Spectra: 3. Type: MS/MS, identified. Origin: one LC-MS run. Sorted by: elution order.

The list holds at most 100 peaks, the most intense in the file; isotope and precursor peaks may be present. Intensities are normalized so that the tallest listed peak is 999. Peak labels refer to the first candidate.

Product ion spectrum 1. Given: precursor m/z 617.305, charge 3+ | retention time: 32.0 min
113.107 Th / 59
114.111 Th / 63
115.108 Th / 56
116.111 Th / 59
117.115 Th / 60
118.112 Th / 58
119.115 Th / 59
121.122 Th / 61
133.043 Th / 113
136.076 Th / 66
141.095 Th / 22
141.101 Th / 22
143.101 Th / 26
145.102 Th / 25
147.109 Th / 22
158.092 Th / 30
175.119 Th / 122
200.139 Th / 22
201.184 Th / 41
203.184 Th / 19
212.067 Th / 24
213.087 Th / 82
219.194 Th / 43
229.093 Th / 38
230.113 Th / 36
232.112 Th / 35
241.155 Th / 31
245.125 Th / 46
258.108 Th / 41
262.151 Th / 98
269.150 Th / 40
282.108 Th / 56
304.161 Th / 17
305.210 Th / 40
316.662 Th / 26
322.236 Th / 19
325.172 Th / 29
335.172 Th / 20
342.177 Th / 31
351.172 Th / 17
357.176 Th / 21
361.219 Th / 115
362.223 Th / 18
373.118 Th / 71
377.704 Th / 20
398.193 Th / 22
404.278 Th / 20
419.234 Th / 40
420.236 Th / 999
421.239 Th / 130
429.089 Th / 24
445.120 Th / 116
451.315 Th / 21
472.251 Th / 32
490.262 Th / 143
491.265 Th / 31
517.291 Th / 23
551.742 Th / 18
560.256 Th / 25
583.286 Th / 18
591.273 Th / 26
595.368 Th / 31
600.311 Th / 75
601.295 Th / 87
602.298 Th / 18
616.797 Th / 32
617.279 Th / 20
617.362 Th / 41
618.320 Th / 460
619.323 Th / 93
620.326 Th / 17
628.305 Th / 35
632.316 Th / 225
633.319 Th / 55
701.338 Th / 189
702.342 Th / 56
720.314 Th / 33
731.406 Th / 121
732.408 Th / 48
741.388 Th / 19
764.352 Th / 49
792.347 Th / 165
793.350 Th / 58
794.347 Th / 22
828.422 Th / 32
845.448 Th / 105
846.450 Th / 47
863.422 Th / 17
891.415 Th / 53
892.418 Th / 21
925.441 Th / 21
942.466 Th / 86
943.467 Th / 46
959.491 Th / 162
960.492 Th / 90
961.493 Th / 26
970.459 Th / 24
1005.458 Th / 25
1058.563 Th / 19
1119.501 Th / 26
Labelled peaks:
175.119,y1 +R
262.151,y2 +S
361.219,y3 +V
490.262,y4 +E
731.406,y6 +LQ
845.448,y7 +N
959.491,y8 +N
1058.563,y9 +V
420.236,b1 +[+304.2054]-D
517.291,b2 +P
632.316,b3 +D
792.347,b4 +C[+57.0215]
891.415,b5 +V
1005.458,b6 +N
1119.501,b7 +N
158.092,y1-NH3
245.125,y2-NH3
472.251,y4-H2O
600.311,y5-H2O
601.295,y5-NH3
828.422,y7-NH3
942.466,y8-NH3
764.352,a4
863.422,a5
213.087,int. PD
229.093,int. NN
230.113,int. QE-CO
258.108,int. QE
342.177,int. NNL
357.176,int. QEV
373.118,int. PDC[+57.0215]
133.043,immonium C(cam)
305.210,intact tag
113.107,tag reporter
114.111,tag reporter
115.108,tag reporter
116.111,tag reporter
117.115,tag reporter
118.112,tag reporter
119.115,tag reporter
121.122,tag reporter
362.223,y3 iso1
421.239,b1 iso1
491.265,y4 iso1
602.298,y5-NH3 iso1
633.319,b3 iso1
732.408,y6 iso1
793.350,b4 iso1
794.347,b4 iso2
846.450,y7 iso1
892.418,b5 iso1
943.467,y8-NH3 iso1
960.492,y8 iso1
961.493,y8 iso2
Best candidate: [+304.2054]-DPDC[+57.0215]VNNLQEVSR
P(correct): 0.99

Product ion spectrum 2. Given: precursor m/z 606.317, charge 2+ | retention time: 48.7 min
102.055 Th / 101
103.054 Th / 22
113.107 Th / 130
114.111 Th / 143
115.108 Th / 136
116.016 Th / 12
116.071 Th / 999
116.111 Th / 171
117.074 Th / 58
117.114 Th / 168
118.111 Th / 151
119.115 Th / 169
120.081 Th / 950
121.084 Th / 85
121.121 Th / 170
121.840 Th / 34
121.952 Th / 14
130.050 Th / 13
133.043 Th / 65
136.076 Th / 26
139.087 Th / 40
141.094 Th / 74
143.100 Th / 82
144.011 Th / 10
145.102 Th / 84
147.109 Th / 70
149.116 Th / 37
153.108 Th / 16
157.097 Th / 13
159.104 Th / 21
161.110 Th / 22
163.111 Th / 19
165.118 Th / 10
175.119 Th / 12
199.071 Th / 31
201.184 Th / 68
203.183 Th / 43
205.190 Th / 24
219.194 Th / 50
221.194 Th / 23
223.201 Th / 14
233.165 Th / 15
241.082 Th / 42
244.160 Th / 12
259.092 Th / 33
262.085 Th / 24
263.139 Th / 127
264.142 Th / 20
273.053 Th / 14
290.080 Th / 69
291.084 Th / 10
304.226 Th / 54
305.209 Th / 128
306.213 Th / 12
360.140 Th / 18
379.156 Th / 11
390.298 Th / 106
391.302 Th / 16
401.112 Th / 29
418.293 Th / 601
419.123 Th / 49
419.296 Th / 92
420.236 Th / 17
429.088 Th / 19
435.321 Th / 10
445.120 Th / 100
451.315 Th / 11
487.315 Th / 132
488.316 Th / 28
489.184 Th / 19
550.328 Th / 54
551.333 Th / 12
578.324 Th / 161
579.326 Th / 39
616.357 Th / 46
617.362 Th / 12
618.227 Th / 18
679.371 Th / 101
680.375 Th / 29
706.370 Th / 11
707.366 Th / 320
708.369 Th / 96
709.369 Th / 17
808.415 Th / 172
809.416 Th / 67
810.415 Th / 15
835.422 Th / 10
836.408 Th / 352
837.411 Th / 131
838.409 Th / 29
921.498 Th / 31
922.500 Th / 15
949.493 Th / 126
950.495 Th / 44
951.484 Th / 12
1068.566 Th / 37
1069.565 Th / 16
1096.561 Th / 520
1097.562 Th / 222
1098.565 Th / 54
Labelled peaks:
263.139,y2 +FP
418.293,b1 +[+304.2054]-I
578.324,b2 +C[+57.0215]
707.366,b3 +E
836.408,b4 +E
949.493,b5 +L
1096.561,b6 +F
390.298,a1
550.328,a2
679.371,a3
808.415,a4
921.498,a5
1068.566,a6
241.082,int. EE-H2O
259.092,int. EE
262.085,int. C[+57.0215]E-CO
290.080,int. C[+57.0215]E
401.112,int. C[+57.0215]EE-H2O
419.123,int. C[+57.0215]EE
102.055,immonium E
133.043,immonium C(cam)
305.209,intact tag
113.107,tag reporter
114.111,tag reporter
115.108,tag reporter
116.111,tag reporter
117.114,tag reporter
118.111,tag reporter
119.115,tag reporter
121.121,tag reporter
264.142,y2 iso1
291.084,int. C[+57.0215]E iso1
306.213,intact tag iso1
391.302,a1 iso1
419.296,b1 iso1
551.333,a2 iso1
579.326,b2 iso1
680.375,a3 iso1
708.369,b3 iso1
709.369,b3 iso2
809.416,a4 iso1
810.415,a4 iso2
837.411,b4 iso1
838.409,b4 iso2
922.500,a5 iso1
950.495,b5 iso1
951.484,b5 iso2
1069.565,a6 iso1
1097.562,b6 iso1
1098.565,b6 iso2
Best candidate: [+304.2054]-IC[+57.0215]EELFP
P(correct): 0.99

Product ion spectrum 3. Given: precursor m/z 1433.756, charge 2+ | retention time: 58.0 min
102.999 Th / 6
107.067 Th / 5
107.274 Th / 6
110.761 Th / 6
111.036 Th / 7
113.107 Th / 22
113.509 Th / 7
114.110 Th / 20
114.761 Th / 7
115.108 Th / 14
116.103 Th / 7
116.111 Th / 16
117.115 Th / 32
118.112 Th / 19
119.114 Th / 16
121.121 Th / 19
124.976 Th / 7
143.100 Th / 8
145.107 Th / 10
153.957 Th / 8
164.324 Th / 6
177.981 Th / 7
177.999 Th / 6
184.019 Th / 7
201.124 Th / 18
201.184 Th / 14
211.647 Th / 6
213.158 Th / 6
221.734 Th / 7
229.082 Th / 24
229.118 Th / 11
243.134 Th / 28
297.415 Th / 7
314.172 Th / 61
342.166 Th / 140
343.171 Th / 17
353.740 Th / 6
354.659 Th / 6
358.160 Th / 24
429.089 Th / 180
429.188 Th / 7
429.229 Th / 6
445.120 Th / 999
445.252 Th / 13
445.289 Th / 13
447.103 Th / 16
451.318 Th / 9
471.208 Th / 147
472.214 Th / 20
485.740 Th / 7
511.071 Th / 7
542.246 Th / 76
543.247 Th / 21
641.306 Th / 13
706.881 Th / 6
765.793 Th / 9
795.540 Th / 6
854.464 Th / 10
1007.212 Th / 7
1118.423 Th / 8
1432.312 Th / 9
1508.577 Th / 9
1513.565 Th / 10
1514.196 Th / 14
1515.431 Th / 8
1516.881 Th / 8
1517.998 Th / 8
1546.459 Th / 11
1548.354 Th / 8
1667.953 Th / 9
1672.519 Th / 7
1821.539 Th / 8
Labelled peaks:
451.318,y1 +K[+304.2054]
229.082,b2 +[+42.0106]-AD
342.166,b3 +L
471.208,b4 +E
542.246,b5 +A
314.172,a3
358.160,int. DLE
113.107,tag reporter
114.110,tag reporter
115.108,tag reporter
116.103,tag reporter
116.111,tag reporter
117.115,tag reporter
118.112,tag reporter
119.114,tag reporter
121.121,tag reporter
343.171,b3 iso1
472.214,b4 iso1
543.247,b5 iso1
Best candidate: [+42.0106]-ADLEAVLADVSYLM[+15.9949]AM[+15.9949]EK[+304.2054]SK[+304.2054]
P(correct): 0.90

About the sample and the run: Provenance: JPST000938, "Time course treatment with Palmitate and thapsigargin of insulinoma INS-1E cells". Sample source (organism): Rattus rattus. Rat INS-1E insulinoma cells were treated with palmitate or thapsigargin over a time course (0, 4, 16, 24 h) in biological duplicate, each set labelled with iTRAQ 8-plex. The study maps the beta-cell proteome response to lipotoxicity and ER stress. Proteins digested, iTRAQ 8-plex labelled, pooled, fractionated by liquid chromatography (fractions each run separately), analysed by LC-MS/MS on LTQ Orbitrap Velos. Sample details: material: INS-1E insulinoma cells; strain: INS-1E. For digestion, trypsin was used. Peptides were fragmented with HCD and the spectra were recorded on LTQ Orbitrap Velos.